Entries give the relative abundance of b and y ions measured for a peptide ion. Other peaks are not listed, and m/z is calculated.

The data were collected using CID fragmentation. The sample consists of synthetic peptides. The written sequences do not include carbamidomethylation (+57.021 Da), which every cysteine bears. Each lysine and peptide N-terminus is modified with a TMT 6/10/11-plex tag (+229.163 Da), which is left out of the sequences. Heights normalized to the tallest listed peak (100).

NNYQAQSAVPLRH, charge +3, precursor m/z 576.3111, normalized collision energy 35
261.661, 9 [y4²⁺]; 312.178, 1 [y2];
390.230, 3 [y7²⁺]; 425.262, 2 [y3];
454.259, 2 [y8²⁺]; 458.256, 10 [b2];
489.778, 8 [y9²⁺]; 522.315, 100 [y4];
621.319, 37 [b3]; 692.420, 15 [y6];
749.378, 31 [b4]; 779.452, 27 [y7];
786.428, 39 [b12²⁺]; 820.415, 17 [b5];
907.511, 6 [y8]; 948.474, 5 [b6];
978.548, 4 [y9]; 1035.506, 1 [b7];
1106.607, 6 [y10]; 1205.611, 3 [b9]

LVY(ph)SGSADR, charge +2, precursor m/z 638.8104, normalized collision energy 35
290.146, 10 [y2]; 343.254, 32 [b1];
361.183, 10 [y3]; 418.153, 2 [y7²⁺];
442.323, 21 [b2]; 448.215, 18 [y4];
467.687, 2 [y8²⁺]; 505.237, 9 [y5];
592.269, 11 [y6]; 685.352, 15 [b3];
772.384, 10 [b4]; 829.406, 23 [b5];
835.298, 18 [y7]; 916.438, 14 [b6];
934.367, 43 [y8]; 987.475, 12 [b7];
1102.502, 100 [b8]

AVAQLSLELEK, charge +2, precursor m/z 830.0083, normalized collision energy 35
301.207, 34 [b1]; 376.276, 57 [y1];
400.276, 54 [b2]; 471.313, 43 [b3];
505.318, 33 [y2]; 594.855, 1 [y8²⁺];
599.371, 79 [b4]; 618.402, 62 [y3];
712.456, 73 [b5]; 747.445, 43 [y4];
799.488, 35 [b6]; 860.529, 28 [y5];
912.572, 18 [b7]; 947.561, 100 [y6];
1041.614, 58 [b8]; 1060.645, 56 [y7];
1154.698, 25 [b9]; 1188.704, 35 [y8];
1259.741, 67 [y9]; 1283.741, 43 [b10];
1358.809, 34 [y10]

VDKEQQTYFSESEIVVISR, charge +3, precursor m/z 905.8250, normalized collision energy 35
262.151, 2 [y2]; 329.239, 6 [b1];
343.732, 1 [y6²⁺]; 375.235, 9 [y3];
401.265, 6 [b3²⁺]; 444.266, 41 [b2];
451.769, 10 [y8²⁺]; 465.787, 31 [b4²⁺];
474.303, 18 [y4]; 516.290, 2 [y9²⁺];
529.816, 20 [b5²⁺]; 573.372, 19 [y5];
593.845, 73 [b6²⁺]; 644.369, 52 [b7²⁺];
686.456, 36 [y6]; 714.872, 3 [y12²⁺];
725.901, 67 [b8²⁺]; 799.435, 100 [b9²⁺];
801.523, 3 [b3]; 815.499, 15 [y7];
829.425, 7 [y14²⁺]; 842.951, 26 [b10²⁺];
893.455, 12 [y15²⁺]; 902.531, 3 [y8];
907.472, 5 [b11²⁺]; 930.566, 8 [b4];
950.988, 19 [b12²⁺]; 957.976, 2 [y16²⁺];
1015.510, 90 [b13²⁺]; 1031.573, 27 [y9];
1058.625, 12 [b5]; 1072.052, 62 [b14²⁺];
1118.605, 77 [y10]; 1121.586, 51 [b15²⁺];
1136.605, 84 [y17²⁺]; 1171.120, 30 [b16²⁺];
1186.683, 9 [b6]; 1194.118, 31 [y18²⁺];
1227.662, 8 [b17²⁺]; 1265.674, 73 [y11];
1271.178, 25 [b18²⁺]; 1287.731, 3 [b7];
1428.737, 33 [y12]; 1450.794, 3 [b8];
1529.785, 21 [y13]; 1657.843, 10 [y14];
1785.902, 7 [y15]; 1914.944, 2 [y16]

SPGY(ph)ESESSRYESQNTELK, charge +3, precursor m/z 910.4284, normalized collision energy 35
317.202, 22 [b1]; 376.276, 15 [y1];
414.255, 6 [b2]; 471.276, 1 [b3];
489.360, 25 [y2]; 618.402, 10 [y3];
695.298, 10 [b10²⁺]; 714.306, 3 [b4];
719.450, 16 [y4]; 748.899, 5 [y10²⁺];
776.830, 4 [b11²⁺]; 792.415, 18 [y11²⁺];
833.493, 16 [y5]; 835.931, 61 [y12²⁺];
841.351, 37 [b12²⁺]; 843.349, 11 [b5];
884.867, 61 [b13²⁺]; 900.452, 11 [y13²⁺];
930.381, 4 [b6]; 943.968, 34 [y14²⁺];
948.896, 4 [b14²⁺]; 961.552, 6 [y6];
1005.918, 14 [b15²⁺]; 1008.490, 5 [y15²⁺];
1048.584, 34 [y7]; 1056.441, 3 [b16²⁺];
1059.423, 14 [b7]; 1120.963, 5 [b17²⁺];
1130.004, 2 [y16²⁺]; 1146.455, 4 [b8];
1158.515, 48 [y17²⁺]; 1177.626, 20 [y8];
1207.042, 100 [y18²⁺]; 1233.487, 5 [b9];
1340.690, 10 [y9]

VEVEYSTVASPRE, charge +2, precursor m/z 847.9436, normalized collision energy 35
304.162, 1 [y2]; 329.239, 33 [b1];
401.214, 10 [y3]; 458.281, 84 [b2];
488.246, 18 [y4]; 505.251, 1 [y9²⁺];
557.350, 37 [b3]; 559.283, 29 [y5];
658.352, 30 [y6]; 686.392, 100 [b4];
759.400, 17 [y7]; 774.417, 62 [b12²⁺];
849.456, 3 [b5]; 936.488, 20 [b6];
1009.495, 80 [y9]; 1037.535, 20 [b7];
1136.604, 22 [b8]; 1138.537, 56 [y10];
1207.641, 40 [b9]; 1237.606, 62 [y11];
1294.673, 22 [b10]; 1366.649, 55 [y12];
1391.726, 2 [b11]

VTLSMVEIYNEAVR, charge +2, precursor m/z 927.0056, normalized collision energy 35
329.239, 37 [b1]; 345.224, 13 [y3];
430.286, 39 [b2]; 432.732, 1 [y7²⁺];
474.267, 5 [y4]; 497.254, 2 [y8²⁺];
543.370, 33 [b3]; 588.310, 11 [y5];
612.308, 15 [y10²⁺]; 630.402, 46 [b4];
655.824, 1 [y11²⁺]; 751.373, 36 [y6];
761.443, 55 [b5]; 762.890, 12 [y13²⁺];
860.511, 60 [b6]; 864.457, 63 [y7];
989.554, 93 [b7]; 993.500, 68 [y8];
1092.568, 54 [y9]; 1102.638, 58 [b8];
1223.609, 49 [y10]; 1265.701, 24 [b9];
1310.641, 97 [y11]; 1379.744, 7 [b10];
1423.725, 35 [y12]; 1508.787, 16 [b11];
1524.773, 100 [y13]; 1579.824, 9 [b12];
1678.892, 12 [b13]

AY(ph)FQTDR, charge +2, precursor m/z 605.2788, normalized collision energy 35
175.119, 18 [y1]; 290.146, 9 [y2];
301.207, 5 [b1]; 391.194, 13 [y3];
519.252, 3 [y4]; 544.237, 13 [b2];
666.321, 6 [y5]; 691.305, 19 [b3];
819.364, 32 [b4]; 909.350, 6 [y6];
920.412, 5 [b5]; 1035.439, 100 [b6]

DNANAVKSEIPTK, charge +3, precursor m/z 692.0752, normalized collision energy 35
345.197, 9 [b1]; 376.276, 16 [y1];
459.240, 7 [b2]; 477.323, 7 [y2];
530.277, 7 [b3]; 574.376, 100 [y3];
586.345, 29 [b7²⁺]; 629.861, 23 [b8²⁺];
630.900, 12 [y7²⁺]; 644.320, 10 [b4];
680.434, 14 [y8²⁺]; 694.383, 46 [b9²⁺];
715.357, 12 [b5]; 715.953, 11 [y9²⁺];
750.925, 63 [b10²⁺]; 772.974, 5 [y10²⁺];
799.451, 4 [b11²⁺]; 808.493, 5 [y11²⁺];
814.426, 12 [b6]; 816.503, 6 [y5];
849.975, 5 [b12²⁺]; 865.514, 21 [y12²⁺];
903.535, 16 [y6]; 1171.684, 1 [b7];
1260.793, 2 [y7]; 1387.758, 2 [b9];
1500.842, 3 [b10]

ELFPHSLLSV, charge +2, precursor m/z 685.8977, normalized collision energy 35
359.213, 1 [b1]; 427.242, 10 [b5²⁺];
470.758, 28 [b6²⁺]; 472.297, 2 [b2];
518.318, 70 [y5]; 527.300, 38 [b7²⁺];
583.842, 100 [b8²⁺]; 619.365, 18 [b3];
627.358, 64 [b9²⁺]; 716.418, 1 [b4];
752.430, 7 [y7]; 853.477, 9 [b5];
899.499, 1 [y8]; 940.509, 3 [b6];
1053.593, 2 [b7]; 1253.709, 1 [b9]

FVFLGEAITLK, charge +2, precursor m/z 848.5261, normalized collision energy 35
376.276, 74 [y1]; 377.239, 78 [b1];
476.307, 69 [b2]; 489.360, 40 [y2];
590.407, 80 [y3]; 610.876, 8 [y9²⁺];
623.375, 83 [b3]; 660.410, 8 [y10²⁺];
703.492, 46 [y4]; 736.460, 94 [b4];
774.529, 68 [y5]; 793.481, 28 [b5];
903.571, 20 [y6]; 922.524, 52 [b6];
960.593, 100 [y7]; 993.561, 40 [b7];
1073.677, 38 [y8]; 1106.645, 22 [b8];
1207.692, 17 [b9]; 1220.745, 38 [y9];
1319.814, 14 [y10]; 1320.776, 63 [b10]

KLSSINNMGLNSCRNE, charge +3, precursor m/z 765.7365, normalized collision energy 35
294.218, 6 [b1²⁺]; 350.760, 7 [b2²⁺];
394.276, 12 [b3²⁺]; 418.204, 4 [y3];
437.792, 25 [b4²⁺]; 494.334, 17 [b5²⁺];
540.732, 1 [y9²⁺]; 551.355, 49 [b6²⁺];
578.235, 9 [y4]; 587.428, 9 [b1];
597.753, 3 [y10²⁺]; 608.377, 100 [b7²⁺];
654.775, 3 [y11²⁺]; 665.267, 24 [y5];
673.897, 51 [b8²⁺]; 700.512, 12 [b2];
702.408, 77 [b9²⁺]; 711.317, 22 [y12²⁺];
754.833, 28 [y13²⁺]; 758.950, 1 [b10²⁺];
779.310, 29 [y6]; 787.544, 2 [b3];
815.971, 23 [b11²⁺]; 859.487, 9 [b12²⁺];
874.576, 6 [b4]; 892.394, 13 [y7];
939.503, 5 [b13²⁺]; 949.416, 58 [y8];
987.660, 8 [b5]; 1017.553, 9 [b14²⁺];
1074.575, 2 [b15²⁺]; 1080.456, 17 [y9];
1101.703, 5 [b6]; 1194.499, 9 [y10];
1215.746, 2 [b7]; 1308.542, 10 [y11];
1421.626, 3 [y12]; 1508.658, 2 [y13];
1595.690, 2 [y14]; 1708.774, 2 [y15]

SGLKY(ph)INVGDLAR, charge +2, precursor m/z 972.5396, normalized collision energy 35
315.682, 1 [y6²⁺]; 317.202, 2 [b1];
359.240, 35 [y3]; 374.224, 2 [b2];
429.246, 1 [y8²⁺]; 474.267, 100 [y4];
487.308, 4 [b3]; 531.289, 8 [y5];
630.357, 10 [y6]; 657.865, 5 [b7²⁺];
707.399, 8 [b8²⁺]; 729.389, 5 [y10²⁺];
735.910, 5 [b9²⁺]; 744.400, 22 [y7];
785.931, 4 [y11²⁺]; 793.423, 15 [b10²⁺];
814.442, 20 [y12²⁺]; 844.566, 26 [b4];
849.965, 11 [b11²⁺]; 857.484, 19 [y8];
885.484, 21 [b12²⁺]; 1087.595, 8 [b5];
1100.514, 12 [y9]; 1200.679, 10 [b6];
1314.722, 11 [b7]; 1413.791, 9 [b8];
1457.771, 5 [y10]; 1470.812, 5 [b9];
1570.856, 5 [y11]; 1585.839, 43 [b10];
1627.877, 3 [y12]; 1698.923, 4 [b11];
1769.960, 11 [b12]